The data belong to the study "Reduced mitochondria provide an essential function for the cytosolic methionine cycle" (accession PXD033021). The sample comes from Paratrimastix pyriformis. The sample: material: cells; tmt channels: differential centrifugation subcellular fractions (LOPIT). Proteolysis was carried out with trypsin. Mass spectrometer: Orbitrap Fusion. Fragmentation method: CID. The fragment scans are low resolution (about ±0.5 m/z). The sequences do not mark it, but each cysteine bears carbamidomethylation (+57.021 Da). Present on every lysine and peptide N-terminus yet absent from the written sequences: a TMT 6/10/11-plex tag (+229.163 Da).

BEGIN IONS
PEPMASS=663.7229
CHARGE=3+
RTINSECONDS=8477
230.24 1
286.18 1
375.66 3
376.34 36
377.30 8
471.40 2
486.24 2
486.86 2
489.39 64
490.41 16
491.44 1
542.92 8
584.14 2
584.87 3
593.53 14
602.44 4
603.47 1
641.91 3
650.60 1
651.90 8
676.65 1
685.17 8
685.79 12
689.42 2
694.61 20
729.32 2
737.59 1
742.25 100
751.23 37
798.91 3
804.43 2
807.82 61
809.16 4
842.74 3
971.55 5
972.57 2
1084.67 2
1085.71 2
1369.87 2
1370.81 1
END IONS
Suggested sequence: LEEQLELTDSLLK [99%]
Mods: only the fixed ones; Molecular formula: C83[13C]8H155N17[15N]2O29; Calculated monoisotopic mass: 1988.1447 Da; Explained intensity: 87%; Backbone bonds with an ion: 8 of 12; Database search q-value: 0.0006
Annotation: y1 at 376.34, y1 M+1 at 377.30, y2-H2O at 471.40, b6(2+) at 486.24, y2 at 489.39, y2 M+1 at 490.41, b7(2+) at 542.92, b8(2+) at 593.53, y3 at 602.44, y3 M+1 at 603.47, b9-H2O(2+) at 641.91, y4 at 689.42, b10(2+) at 694.61, b4 at 729.32, b11-H2O(2+) at 742.25, b11(2+) at 751.23, b12(2+) at 807.82, b6 at 971.55, b6 M+1 at 972.57, b7 at 1084.67, b7 M+1 at 1085.71